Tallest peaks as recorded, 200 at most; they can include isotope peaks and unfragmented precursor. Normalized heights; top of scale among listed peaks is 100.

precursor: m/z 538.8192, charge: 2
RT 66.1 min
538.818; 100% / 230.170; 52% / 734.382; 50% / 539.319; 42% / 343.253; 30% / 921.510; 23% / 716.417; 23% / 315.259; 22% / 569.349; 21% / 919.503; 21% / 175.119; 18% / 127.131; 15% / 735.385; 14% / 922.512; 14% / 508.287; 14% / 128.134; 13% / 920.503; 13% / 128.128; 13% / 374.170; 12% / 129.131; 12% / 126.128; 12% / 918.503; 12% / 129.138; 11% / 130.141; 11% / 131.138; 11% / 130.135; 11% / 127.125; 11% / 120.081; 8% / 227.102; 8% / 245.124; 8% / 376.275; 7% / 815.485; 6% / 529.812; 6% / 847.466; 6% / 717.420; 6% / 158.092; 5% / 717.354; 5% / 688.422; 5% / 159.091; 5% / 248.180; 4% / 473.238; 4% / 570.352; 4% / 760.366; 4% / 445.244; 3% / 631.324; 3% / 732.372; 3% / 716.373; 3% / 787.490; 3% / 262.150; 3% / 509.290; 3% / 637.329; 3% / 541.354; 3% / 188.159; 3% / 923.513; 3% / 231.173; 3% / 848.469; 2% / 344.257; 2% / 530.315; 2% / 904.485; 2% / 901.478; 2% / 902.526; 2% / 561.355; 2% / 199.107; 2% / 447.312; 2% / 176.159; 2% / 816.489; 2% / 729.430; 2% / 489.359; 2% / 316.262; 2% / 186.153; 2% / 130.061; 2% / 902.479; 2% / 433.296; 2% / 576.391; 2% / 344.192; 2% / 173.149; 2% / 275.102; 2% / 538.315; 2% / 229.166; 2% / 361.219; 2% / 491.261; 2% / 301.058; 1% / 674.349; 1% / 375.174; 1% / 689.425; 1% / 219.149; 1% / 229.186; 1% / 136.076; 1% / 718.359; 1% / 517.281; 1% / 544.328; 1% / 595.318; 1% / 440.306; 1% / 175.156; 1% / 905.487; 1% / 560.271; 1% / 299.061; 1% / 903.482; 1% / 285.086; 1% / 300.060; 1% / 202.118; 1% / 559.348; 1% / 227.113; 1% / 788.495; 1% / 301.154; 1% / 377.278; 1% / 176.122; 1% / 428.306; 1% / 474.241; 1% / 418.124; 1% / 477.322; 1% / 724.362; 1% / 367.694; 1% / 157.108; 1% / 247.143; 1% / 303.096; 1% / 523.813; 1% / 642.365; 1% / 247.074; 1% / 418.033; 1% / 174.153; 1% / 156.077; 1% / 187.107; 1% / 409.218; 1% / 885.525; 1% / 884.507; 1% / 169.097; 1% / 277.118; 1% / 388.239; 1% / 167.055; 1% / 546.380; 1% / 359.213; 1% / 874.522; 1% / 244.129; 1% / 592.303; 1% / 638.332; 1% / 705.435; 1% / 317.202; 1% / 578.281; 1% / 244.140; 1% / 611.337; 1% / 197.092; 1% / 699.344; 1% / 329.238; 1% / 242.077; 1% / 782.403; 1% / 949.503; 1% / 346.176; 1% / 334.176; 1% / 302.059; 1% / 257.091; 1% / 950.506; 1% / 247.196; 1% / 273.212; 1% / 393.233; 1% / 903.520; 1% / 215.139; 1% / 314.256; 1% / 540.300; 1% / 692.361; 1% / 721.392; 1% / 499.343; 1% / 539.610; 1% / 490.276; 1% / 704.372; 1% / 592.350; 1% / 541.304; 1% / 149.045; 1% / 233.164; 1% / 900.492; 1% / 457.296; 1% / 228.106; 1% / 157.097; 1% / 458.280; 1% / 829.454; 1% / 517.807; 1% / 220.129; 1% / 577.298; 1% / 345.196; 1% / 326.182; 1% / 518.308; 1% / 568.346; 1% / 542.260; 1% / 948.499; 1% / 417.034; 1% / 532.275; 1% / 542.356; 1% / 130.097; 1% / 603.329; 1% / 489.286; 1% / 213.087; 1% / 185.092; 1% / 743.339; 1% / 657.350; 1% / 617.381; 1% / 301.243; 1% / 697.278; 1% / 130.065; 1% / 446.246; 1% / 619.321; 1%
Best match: [TMT6plex]-LPEFVSR, probability 99%
PTMs: a TMT 6/10/11-plex tag on the N-terminus
Formula: C47[13C]4H82N11[15N]O13
Matched intensity: 74%
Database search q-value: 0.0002
Species: Drosophila melanogaster
Observed mass: 1075.624 Da
Residues the ladder does not order: none
Identified fragments:
m/z 538.818: prec^2
m/z 230.170: intact tag
m/z 734.382: y6
m/z 539.319: prec^2 13C
m/z 343.253: b1
m/z 716.417: b4
m/z 315.259: a1
m/z 569.349: b3
m/z 175.119: y1
m/z 127.131: reporter ion
m/z 735.385: y6 13C
m/z 508.287: y4
m/z 128.134: reporter ion
m/z 128.128: reporter ion
m/z 374.170: PEF internal
m/z 129.131: reporter ion
m/z 126.128: reporter ion
m/z 129.138: reporter ion
m/z 130.141: reporter ion
m/z 131.138: reporter ion
m/z 130.135: reporter ion
m/z 127.125: reporter ion
m/z 120.081: immonium F
m/z 227.102: PE internal
m/z 245.124: y2-NH3
m/z 815.485: b5
m/z 529.812: prec-H2O^2
m/z 717.420: b4 13C
m/z 158.092: y1-NH3
m/z 717.354: y6-NH3
m/z 688.422: a4
m/z 473.238: PEFV internal
m/z 570.352: b3 13C
m/z 716.373: y6-H2O
m/z 787.490: a5
m/z 262.150: y2
m/z 509.290: y4 13C
m/z 637.329: y5
m/z 541.354: a3
m/z 231.173: intact tag 13C
m/z 344.257: b1 13C
m/z 530.315: prec-H2O^2 13C
m/z 199.107: PE-CO internal
m/z 816.489: b5 13C
m/z 316.262: a1 13C
m/z 344.192: y3-NH3
m/z 361.219: y3
m/z 491.261: y4-NH3
m/z 375.174: PEF internal 13C
m/z 689.425: a4 13C
m/z 219.149: FV-CO internal
m/z 718.359: y6-NH3 13C
m/z 440.306: b2
m/z 560.271: PEFVS internal
m/z 788.495: a5 13C
m/z 176.122: y1 13C
m/z 474.241: PEFV internal 13C
m/z 367.694: y6^2
m/z 157.108: y1-H2O
m/z 247.143: FV internal
m/z 187.107: VS internal
m/z 884.507: b6-H2O
m/z 169.097: VS-H2O internal
m/z 277.118: EF internal
m/z 638.332: y5 13C
m/z 244.140: y2-H2O
m/z 334.176: FVS internal
m/z 490.276: y4-H2O
m/z 228.106: PE internal 13C
m/z 345.196: y3-NH3 13C
m/z 542.356: a3 13C
m/z 619.321: y5-H2O

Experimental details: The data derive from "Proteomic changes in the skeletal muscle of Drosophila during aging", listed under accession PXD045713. The sample was obtained from Drosophila melanogaster. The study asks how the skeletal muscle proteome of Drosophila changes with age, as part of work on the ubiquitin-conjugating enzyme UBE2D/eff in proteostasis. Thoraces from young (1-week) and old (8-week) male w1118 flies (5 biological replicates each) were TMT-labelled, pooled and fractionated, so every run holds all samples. Sample details: run type: fraction series; strain: w1118; material: thorax (skeletal muscle), male; mixed conditions: age 1 week and 8 weeks; fraction: 1. Cleavage enzyme: trypsin. Peptides were fragmented with HCD and the spectra were recorded on Orbitrap Fusion.